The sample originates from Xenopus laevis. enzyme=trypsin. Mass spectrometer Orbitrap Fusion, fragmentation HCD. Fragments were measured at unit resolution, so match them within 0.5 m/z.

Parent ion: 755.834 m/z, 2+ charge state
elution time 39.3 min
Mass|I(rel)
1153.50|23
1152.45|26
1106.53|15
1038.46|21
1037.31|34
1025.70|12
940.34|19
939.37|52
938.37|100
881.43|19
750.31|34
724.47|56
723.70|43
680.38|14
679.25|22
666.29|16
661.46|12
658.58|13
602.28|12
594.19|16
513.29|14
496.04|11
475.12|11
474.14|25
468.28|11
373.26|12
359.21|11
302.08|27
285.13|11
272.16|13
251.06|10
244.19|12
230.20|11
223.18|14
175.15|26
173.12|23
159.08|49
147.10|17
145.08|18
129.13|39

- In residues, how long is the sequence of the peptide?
  14 residues.

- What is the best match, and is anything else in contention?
  1. TAWDVGMASESSNR - almost certain, 99%

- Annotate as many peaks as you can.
  145.08 = a2, 159.08 = immonium W, 173.12 = b2, 175.15 = y1, 272.16 = y2-NH3, 359.21 = b3, 474.14 = b4, 602.28 = a6, 679.25 = y6, 750.31 = y7, 881.43 = y8, 938.37 = y9, 939.37 = y9+i, 1037.31 = y10, 1038.46 = y10+i, 1152.45 = y11, 1153.50 = y11+i